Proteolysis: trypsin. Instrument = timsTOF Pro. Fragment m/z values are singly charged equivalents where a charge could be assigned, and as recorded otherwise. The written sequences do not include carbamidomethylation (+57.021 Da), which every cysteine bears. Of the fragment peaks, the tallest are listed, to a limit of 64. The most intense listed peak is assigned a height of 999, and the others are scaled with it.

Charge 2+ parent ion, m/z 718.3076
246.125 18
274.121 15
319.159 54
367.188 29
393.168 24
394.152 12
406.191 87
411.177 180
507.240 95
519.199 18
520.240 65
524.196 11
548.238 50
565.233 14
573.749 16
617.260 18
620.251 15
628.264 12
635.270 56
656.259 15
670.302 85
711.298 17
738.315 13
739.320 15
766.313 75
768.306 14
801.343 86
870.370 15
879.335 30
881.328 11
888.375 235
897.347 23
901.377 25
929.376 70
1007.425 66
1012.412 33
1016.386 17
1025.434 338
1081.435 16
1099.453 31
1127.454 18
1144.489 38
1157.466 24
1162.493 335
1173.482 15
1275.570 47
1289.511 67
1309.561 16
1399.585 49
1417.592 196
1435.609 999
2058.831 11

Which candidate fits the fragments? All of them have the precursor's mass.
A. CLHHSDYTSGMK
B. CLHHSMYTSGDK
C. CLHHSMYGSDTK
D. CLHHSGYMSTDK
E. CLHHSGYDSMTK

B

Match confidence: 0.99
Fragment ions: 246.13 is a2; 274.12 is b2; 319.16 is y3; 393.17 is b3-H2O; 406.19 is y4; 411.18 is b3; 507.24 is y5; 519.20 is HSMY internal; 520.24 is a4; 548.24 is b4; 617.26 is b5-H2O; 635.27 is b5; 670.30 is y6; 738.32 is a6; 766.31 is b6; 801.34 is y7; 870.37 is y8-H2O; 888.38 is y8; 901.38 is a7; 929.38 is b7; 1007.43 is y9-H2O; 1012.41 is b8-H2O; 1025.43 is y9; 1099.45 is b9-H2O; 1144.49 is y10-H2O; 1162.49 is y10; 1275.57 is y11; 1289.51 is b11; 1435.61 is parent